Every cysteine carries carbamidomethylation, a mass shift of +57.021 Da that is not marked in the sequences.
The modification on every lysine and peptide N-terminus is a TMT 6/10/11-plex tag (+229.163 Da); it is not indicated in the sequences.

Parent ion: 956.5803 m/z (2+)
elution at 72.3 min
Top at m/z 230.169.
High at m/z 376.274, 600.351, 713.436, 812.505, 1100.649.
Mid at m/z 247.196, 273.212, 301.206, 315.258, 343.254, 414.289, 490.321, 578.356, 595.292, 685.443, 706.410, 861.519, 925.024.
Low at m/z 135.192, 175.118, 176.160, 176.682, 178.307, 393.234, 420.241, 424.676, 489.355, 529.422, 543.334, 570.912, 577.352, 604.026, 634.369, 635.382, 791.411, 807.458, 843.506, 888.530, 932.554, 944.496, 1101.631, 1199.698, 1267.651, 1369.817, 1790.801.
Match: ALEGIVPAAPSSTLK (prob. 99%)
Mods: only the fixed ones
Formula: C81[13C]8H152N18[15N]2O25
Calculated mass: 1911.1447 Da
Protein match: LON peptidase N-terminal domain and ring finger 2 (Lonrf2, F6ZE64)
Protein positions: 383-397
Peak labels: y1 +K at 376.27; y2 +L at 489.36; y6 at 861.52; y7 +A at 932.55; y9 +PA at 1100.65; y12 +GIV at 1369.82; b1 +A at 301.21; b2 +L at 414.29; b3 +E at 543.33; b4 +G at 600.35; b5 +I at 713.44; b6 +V at 812.51; y6-H2O at 843.51; a1 at 273.21; a5 at 685.44; tag ion at 230.17

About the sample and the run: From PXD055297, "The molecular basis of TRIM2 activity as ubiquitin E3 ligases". Species listed for the study: Homo sapiens and Mus musculus. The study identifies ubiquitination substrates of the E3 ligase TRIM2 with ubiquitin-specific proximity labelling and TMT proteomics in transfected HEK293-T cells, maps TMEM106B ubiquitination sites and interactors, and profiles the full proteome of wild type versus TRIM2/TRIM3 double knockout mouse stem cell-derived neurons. Sample conditions: method: TMT isobaric labelling, high pH reversed-phase fractionation, nanoLC-MS/MS DDA; fraction: fraction 3. The peptides come from proteins digested with trypsin. The technique used to fragment the peptides was HCD.